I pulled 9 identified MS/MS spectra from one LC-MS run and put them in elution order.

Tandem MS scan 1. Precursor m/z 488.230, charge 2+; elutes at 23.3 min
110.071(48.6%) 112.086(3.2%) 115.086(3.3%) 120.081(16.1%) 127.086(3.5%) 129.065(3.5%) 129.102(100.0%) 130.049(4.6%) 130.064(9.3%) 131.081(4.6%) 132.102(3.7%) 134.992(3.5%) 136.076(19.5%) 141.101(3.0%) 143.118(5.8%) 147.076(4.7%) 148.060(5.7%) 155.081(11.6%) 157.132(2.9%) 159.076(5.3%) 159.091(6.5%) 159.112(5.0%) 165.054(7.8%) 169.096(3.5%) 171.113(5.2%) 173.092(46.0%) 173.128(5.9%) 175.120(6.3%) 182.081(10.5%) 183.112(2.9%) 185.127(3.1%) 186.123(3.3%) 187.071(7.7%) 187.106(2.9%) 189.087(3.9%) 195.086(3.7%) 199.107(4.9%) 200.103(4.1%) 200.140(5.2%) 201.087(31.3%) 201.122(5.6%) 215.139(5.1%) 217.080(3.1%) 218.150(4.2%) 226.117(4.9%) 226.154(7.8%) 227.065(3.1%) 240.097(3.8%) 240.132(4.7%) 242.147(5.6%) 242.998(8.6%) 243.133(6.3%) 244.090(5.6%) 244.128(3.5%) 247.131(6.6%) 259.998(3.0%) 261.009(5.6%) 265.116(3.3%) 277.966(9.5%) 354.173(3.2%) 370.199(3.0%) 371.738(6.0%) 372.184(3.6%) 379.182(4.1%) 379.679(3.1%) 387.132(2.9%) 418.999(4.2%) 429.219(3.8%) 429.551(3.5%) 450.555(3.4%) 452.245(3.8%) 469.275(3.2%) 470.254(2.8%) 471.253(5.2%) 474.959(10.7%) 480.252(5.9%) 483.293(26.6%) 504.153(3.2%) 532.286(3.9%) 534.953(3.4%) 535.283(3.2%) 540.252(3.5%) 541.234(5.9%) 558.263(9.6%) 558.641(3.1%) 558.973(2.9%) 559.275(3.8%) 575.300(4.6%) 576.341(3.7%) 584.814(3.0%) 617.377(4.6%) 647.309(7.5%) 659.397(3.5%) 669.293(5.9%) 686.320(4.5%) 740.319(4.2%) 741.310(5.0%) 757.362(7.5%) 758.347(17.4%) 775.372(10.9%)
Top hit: AEQDKWQA (very likely)
Fragment ions:
532.29 y4
647.31 y5
775.37 y6
201.09 b2
758.35 b6
379.68 b6^2
200.10 y2-H2O
757.36 y6-H2O
379.18 y6-H2O^2
741.31 b6-NH3
173.09 a2
159.09 imm. W

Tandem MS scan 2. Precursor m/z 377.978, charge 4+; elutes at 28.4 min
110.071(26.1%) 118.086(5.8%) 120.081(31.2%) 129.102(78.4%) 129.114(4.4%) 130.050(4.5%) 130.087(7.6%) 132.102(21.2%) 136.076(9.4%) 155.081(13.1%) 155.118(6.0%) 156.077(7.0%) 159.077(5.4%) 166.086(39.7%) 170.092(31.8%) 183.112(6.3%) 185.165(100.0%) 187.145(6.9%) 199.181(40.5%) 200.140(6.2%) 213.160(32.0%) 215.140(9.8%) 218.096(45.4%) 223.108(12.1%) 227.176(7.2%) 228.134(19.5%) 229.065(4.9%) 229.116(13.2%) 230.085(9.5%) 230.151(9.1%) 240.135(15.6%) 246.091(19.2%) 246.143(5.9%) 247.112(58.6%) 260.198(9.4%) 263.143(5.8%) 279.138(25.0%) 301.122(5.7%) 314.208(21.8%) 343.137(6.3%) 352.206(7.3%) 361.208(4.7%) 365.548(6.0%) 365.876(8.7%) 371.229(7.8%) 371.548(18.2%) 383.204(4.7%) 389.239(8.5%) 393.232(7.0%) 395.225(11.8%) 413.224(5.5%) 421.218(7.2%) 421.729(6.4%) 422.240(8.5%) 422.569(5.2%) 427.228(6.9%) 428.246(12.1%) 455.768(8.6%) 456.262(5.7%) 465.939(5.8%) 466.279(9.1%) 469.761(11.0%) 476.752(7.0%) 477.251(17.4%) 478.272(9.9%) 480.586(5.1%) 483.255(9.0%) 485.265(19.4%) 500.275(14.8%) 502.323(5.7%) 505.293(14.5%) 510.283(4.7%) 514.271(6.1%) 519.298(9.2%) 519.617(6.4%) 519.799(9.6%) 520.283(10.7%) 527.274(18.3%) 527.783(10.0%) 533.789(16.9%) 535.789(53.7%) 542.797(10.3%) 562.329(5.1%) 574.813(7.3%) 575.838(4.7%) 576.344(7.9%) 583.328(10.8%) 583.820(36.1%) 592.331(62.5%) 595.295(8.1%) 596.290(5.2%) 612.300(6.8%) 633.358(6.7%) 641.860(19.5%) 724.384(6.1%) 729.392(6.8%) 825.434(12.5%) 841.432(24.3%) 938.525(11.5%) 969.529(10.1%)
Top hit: IIVLTKSGRSAHQV (near certain)
Fragment ions:
118.09 y1
246.14 y2
383.20 y3
841.43 y8
421.22 y8^2
969.53 y9
485.27 y9^2
535.79 y10^2
592.33 y11^2
395.23 y11^3
641.86 y12^2
428.25 y12^3
465.94 y13^3
227.18 b2
228.13 y2-H2O
229.12 y2-NH3
476.75 y9-NH3^2
527.27 y10-NH3^2
583.33 y11-H2O^2
583.82 y11-NH3^2
633.36 y12-NH3^2
199.18 a2
314.21 internal VLT
110.07 imm. H
129.11 imm. R

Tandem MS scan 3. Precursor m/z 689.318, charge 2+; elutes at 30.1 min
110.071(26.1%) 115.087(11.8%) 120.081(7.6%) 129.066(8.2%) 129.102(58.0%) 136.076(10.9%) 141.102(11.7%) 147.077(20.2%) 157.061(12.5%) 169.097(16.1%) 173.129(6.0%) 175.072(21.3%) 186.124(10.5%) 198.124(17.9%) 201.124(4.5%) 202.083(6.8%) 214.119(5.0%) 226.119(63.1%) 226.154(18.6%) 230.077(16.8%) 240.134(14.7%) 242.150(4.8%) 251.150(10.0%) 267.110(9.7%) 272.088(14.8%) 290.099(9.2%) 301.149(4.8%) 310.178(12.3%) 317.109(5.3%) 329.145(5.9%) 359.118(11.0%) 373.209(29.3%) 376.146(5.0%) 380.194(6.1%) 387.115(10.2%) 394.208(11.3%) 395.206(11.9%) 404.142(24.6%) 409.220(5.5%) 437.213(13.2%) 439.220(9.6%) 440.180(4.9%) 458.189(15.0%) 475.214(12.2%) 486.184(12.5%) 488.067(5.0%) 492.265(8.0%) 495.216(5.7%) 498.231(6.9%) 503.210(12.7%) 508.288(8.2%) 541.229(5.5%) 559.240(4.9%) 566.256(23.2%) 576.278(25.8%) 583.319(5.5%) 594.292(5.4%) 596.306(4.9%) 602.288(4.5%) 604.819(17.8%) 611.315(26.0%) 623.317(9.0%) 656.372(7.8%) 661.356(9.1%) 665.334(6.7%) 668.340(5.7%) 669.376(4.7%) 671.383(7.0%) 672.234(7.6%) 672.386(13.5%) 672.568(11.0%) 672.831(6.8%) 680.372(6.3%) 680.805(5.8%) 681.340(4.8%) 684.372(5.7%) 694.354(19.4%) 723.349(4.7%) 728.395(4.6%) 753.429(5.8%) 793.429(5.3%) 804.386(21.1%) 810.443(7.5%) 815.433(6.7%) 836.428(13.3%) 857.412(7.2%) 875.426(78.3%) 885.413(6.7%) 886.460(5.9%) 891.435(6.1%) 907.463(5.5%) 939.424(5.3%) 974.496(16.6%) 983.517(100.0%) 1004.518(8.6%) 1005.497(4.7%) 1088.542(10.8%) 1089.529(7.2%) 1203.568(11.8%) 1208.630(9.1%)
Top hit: SSDNVADLHEKY (near certain)
Fragment ions:
310.18 y2
439.22 y3
576.28 y4
804.39 y6
875.43 y7
974.50 y8
1088.54 y9
1203.57 y10
602.29 y10^2
175.07 b2
290.10 b3
404.14 b4
503.21 b5
939.42 b9
857.41 y7-H2O
157.06 b2-H2O
272.09 b3-H2O
387.12 b4-NH3
486.18 b5-NH3
147.08 a2
376.15 a4
475.21 a5
680.81 p-NH3^2
317.11 internal SDN
329.15 internal DNV
380.19 internal LHE
395.21 internal HEK
437.21 internal ADLH
508.29 internal LHEK
110.07 imm. H
136.08 imm. Y

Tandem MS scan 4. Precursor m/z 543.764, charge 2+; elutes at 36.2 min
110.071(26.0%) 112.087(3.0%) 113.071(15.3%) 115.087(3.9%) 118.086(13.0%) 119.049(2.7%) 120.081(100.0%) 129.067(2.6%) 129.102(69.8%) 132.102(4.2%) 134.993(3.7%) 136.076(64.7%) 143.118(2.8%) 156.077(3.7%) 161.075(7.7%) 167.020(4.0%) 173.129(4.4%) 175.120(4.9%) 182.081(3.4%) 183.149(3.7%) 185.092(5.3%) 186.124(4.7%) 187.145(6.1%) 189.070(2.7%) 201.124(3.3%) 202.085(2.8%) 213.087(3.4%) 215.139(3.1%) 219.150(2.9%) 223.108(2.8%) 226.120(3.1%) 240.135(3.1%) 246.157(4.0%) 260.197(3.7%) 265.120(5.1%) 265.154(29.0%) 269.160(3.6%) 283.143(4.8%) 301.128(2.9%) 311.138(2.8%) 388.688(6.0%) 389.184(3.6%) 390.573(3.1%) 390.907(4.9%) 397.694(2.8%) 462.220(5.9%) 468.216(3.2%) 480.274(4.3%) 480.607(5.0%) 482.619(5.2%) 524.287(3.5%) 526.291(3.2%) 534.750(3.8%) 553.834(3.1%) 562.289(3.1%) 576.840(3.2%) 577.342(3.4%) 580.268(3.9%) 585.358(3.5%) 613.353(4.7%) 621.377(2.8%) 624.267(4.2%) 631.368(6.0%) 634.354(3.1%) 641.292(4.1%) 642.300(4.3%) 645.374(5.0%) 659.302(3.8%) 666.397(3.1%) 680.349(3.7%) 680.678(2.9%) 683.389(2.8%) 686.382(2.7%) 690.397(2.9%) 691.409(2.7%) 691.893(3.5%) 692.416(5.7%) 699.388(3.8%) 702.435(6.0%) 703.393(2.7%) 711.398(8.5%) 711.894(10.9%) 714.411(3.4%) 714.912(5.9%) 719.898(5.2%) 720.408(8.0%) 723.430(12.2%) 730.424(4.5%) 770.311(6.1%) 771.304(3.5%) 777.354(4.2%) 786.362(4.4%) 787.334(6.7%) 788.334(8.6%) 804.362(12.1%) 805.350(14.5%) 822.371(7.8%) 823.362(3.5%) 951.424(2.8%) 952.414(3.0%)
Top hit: QNKNSSYFV (very likely)
Fragment ions:
118.09 y1
265.15 y2
659.30 b6
822.37 b7
468.22 b4-NH3
641.29 b6-H2O
804.36 b7-H2O
805.35 b7-NH3
951.42 b8-H2O
952.41 b8-NH3
534.75 p-H2O^2
120.08 imm. F
136.08 imm. Y

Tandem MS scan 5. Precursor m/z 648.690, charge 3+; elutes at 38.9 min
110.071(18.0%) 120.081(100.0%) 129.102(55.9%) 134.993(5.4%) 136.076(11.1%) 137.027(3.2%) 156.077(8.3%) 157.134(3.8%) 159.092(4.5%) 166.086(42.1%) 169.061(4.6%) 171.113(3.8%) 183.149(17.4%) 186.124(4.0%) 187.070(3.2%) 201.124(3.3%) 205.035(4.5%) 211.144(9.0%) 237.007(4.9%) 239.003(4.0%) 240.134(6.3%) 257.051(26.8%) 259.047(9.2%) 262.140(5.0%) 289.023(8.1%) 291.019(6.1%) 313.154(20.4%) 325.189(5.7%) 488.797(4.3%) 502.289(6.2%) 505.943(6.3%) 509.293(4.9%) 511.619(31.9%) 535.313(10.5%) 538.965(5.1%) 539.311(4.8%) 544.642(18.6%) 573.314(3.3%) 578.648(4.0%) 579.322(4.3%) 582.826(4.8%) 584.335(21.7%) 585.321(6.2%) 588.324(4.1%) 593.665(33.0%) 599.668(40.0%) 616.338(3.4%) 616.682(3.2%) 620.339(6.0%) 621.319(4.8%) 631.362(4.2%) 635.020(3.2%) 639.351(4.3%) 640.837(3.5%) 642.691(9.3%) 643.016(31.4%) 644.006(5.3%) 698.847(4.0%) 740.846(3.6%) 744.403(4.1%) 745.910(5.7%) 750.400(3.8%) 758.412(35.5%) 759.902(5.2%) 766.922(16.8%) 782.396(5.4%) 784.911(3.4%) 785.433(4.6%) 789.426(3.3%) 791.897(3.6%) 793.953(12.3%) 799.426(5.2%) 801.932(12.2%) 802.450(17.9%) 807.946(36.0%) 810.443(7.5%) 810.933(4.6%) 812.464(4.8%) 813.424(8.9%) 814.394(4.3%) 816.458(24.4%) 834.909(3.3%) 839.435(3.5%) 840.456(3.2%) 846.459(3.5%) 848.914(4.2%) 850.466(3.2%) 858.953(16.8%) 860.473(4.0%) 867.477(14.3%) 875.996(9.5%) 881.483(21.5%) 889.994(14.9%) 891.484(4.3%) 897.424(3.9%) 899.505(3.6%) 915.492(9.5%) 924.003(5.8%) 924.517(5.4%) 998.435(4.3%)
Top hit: PLNPRKNRERAAEVFF (near certain)
Fragment ions:
166.09 y1
313.15 y2
839.44 y7
810.44 y13^2
578.65 y14^3
924.00 y15^2
616.34 y15^3
211.14 b2
325.19 b3
488.80 b8^2
631.36 b10^2
766.92 b13^2
816.46 b14^2
889.99 b15^2
801.93 y13-NH3^2
858.95 y14-NH3^2
915.49 y15-NH3^2
758.41 b13-NH3^2
807.95 b14-NH3^2
881.48 b15-NH3^2
183.15 a2
642.69 p-H2O^3
643.02 p-NH3^3
120.08 imm. F

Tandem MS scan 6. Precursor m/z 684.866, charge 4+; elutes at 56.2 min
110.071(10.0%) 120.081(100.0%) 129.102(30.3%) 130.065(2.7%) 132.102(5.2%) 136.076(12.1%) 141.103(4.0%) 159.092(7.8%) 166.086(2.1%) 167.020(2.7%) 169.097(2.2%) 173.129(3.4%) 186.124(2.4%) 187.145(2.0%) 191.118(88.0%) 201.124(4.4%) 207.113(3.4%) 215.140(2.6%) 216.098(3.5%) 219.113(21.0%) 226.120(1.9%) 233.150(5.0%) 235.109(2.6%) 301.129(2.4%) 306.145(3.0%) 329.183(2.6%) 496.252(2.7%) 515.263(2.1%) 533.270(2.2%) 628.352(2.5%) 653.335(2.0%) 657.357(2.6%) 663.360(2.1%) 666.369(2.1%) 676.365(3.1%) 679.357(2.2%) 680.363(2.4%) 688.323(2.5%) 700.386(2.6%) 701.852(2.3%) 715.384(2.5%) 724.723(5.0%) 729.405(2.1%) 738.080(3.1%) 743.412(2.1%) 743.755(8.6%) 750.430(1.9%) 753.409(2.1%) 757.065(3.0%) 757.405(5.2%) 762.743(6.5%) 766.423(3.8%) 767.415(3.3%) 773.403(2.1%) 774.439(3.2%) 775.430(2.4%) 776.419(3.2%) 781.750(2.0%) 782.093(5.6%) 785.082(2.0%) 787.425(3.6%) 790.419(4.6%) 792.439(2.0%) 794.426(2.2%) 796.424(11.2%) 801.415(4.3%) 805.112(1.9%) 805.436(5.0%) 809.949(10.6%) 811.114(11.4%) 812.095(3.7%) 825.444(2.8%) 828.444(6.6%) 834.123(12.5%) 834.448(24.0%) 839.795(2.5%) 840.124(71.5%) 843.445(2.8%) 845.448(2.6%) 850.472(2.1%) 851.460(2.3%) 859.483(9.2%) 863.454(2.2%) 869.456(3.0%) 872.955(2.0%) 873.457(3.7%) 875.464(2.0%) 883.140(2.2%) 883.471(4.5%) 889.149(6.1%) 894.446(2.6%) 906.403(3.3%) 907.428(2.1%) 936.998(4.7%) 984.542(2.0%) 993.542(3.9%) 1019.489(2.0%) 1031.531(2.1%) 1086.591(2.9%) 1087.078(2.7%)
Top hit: AFSSDNRQIVSGSRDKTIKLWNTL (near certain)
Fragment ions:
132.10 y1
233.15 y2
533.27 y4
774.44 y6
766.42 y13^2
809.95 y14^2
859.48 y15^2
743.76 y19^3
782.09 y20^3
811.11 y21^3
840.12 y22^3
889.15 y23^3
219.11 b2
306.15 b3
906.40 b8
1019.49 b9
215.14 y2-H2O
329.18 y3-H2O
515.26 y4-H2O
628.35 y5-H2O
729.41 y12-NH3^2
850.47 y15-H2O^2
191.12 a2
680.36 p-H2O^4
207.11 internal FS-CO
216.10 internal NT
235.11 internal FS
301.13 internal WN
120.08 imm. F
159.09 imm. W

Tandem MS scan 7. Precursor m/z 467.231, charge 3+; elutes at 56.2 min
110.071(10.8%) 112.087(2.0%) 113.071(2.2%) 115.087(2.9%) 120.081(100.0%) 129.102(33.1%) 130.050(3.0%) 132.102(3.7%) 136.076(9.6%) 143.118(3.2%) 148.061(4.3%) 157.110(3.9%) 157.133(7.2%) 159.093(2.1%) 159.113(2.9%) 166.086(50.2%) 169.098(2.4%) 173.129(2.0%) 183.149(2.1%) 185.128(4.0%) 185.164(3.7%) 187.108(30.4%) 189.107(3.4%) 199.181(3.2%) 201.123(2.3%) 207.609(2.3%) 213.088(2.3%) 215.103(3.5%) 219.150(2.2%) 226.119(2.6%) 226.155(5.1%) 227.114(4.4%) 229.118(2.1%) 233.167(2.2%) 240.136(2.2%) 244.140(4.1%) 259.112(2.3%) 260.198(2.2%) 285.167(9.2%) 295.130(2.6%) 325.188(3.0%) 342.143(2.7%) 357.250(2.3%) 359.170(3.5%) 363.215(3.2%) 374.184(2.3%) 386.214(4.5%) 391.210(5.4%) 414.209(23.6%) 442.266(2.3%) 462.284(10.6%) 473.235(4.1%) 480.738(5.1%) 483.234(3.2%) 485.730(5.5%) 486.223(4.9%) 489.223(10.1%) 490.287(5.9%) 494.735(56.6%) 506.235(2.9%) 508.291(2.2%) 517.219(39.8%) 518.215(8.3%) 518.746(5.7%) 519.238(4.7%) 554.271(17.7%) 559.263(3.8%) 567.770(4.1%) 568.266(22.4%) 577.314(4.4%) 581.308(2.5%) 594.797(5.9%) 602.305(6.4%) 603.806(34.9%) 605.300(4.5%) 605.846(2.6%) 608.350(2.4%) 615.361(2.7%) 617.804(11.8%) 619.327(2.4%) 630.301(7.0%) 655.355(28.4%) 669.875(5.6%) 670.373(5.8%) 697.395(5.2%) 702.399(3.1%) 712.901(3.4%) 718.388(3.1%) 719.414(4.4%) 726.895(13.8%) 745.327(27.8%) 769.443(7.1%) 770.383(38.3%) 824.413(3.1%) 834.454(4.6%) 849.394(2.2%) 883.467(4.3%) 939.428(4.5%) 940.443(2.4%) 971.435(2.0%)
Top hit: RQECLDSRFVF (near certain)
Fragment ions:
166.09 y1
655.36 y5
770.38 y6
883.47 y7
285.17 b2
414.21 b3
207.61 b3^2
517.22 b4
259.11 b4^2
630.30 b5
745.33 b6
494.74 b8^2
568.27 b9^2
617.80 b10^2
971.44 b8-NH3
485.73 b8-H2O^2
486.22 b8-NH3^2
559.26 b9-H2O^2
386.21 a3
489.22 a4
602.31 a5
201.12 internal LD-CO
229.12 internal LD
244.14 internal SR
359.17 internal DSR
391.21 internal SRF
506.24 internal DSRF
112.09 imm. R-NH3
120.08 imm. F

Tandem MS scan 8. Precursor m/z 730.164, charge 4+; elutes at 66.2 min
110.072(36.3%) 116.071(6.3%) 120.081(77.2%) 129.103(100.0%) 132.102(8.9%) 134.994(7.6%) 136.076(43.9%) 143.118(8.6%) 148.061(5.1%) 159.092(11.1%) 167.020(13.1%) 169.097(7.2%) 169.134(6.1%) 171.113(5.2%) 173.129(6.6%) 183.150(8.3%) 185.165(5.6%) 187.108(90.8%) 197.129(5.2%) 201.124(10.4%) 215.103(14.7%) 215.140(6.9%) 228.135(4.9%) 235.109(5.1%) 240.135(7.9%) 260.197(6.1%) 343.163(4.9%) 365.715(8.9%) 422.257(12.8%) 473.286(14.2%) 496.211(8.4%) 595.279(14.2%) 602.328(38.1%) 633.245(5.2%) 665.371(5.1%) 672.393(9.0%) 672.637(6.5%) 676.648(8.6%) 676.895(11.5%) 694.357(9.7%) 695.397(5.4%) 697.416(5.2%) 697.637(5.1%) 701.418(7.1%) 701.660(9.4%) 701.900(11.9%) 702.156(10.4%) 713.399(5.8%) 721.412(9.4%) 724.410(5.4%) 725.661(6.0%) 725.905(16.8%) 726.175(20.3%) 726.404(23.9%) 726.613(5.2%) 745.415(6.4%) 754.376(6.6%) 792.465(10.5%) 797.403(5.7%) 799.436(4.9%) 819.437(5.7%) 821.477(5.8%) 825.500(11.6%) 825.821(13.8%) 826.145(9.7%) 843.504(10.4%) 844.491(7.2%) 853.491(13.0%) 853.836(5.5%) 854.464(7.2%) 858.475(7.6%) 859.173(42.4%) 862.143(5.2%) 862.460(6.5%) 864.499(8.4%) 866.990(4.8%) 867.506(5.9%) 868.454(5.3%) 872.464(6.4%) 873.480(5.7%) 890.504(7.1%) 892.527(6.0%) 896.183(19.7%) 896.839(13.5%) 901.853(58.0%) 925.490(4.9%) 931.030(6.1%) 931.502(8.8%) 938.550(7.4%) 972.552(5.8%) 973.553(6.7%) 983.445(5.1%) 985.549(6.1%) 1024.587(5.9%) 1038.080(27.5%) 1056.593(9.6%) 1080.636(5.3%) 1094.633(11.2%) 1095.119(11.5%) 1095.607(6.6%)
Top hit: DVQTVAQRLKFRLNLYELKEGRQI (very likely)
Fragment ions:
132.10 y1
473.29 y4
602.33 y5
365.72 y6^2
843.50 y7
422.26 y7^2
972.55 y8
792.47 y19^3
859.17 y21^3
901.85 y22^3
676.65 y22^4
215.10 b2
343.16 b3
973.55 b16^2
1038.08 b17^2
1094.63 b18^2
713.40 y6-NH3
825.50 y7-H2O
187.11 a2
725.66 p-H2O^4
725.91 p-NH3^4
143.12 internal VA-CO
171.11 internal VA
173.13 internal TV-CO
201.12 internal TV
228.14 internal VQ
120.08 imm. F
136.08 imm. Y
676.90 y22^4 M+1

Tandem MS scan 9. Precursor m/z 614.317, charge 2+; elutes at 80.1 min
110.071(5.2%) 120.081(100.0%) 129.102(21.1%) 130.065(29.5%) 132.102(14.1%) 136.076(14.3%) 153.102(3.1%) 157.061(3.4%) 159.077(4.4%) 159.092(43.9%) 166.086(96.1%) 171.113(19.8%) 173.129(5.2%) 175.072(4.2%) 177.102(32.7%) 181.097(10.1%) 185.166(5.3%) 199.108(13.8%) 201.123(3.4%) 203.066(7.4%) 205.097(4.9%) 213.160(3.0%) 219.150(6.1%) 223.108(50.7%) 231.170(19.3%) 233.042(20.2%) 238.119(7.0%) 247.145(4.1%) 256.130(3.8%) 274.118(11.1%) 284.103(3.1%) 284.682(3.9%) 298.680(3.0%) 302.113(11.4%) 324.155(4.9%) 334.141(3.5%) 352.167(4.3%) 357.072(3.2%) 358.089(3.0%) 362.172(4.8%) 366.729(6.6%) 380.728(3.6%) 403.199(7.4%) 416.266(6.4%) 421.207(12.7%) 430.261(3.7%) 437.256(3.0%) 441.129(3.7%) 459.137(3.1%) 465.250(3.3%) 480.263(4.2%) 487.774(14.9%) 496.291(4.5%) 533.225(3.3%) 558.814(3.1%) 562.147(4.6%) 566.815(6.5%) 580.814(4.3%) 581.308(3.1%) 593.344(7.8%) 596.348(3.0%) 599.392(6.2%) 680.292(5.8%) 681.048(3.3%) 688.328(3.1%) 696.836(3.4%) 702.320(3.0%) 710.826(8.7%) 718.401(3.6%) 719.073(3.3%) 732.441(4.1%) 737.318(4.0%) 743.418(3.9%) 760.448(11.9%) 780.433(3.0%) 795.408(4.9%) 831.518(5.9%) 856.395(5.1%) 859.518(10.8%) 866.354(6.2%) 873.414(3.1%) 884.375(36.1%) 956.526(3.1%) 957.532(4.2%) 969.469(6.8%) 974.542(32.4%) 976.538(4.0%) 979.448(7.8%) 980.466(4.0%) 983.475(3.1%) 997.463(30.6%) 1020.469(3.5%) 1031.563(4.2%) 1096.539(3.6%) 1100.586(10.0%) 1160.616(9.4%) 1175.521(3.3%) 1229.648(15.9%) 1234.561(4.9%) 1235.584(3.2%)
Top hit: SDDSKFGFIVI (near certain)
Fragment ions:
132.10 y1
231.17 y2
203.07 b2
533.23 b5
680.29 b6
737.32 b7
884.38 b8
997.46 b9
1096.54 b10
213.16 y2-H2O
866.35 b8-H2O
979.45 b9-H2O
175.07 a2
969.47 a9
352.17 internal FGF
465.25 internal FGFI
480.26 internal KFGF
120.08 imm. F

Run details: The study covers Escherichia coli and Homo sapiens. The sample: strain: A549; material: cells. Undigested sample; no protease applied. Instrument and fragmentation method: Orbitrap Exploris 480, HCD.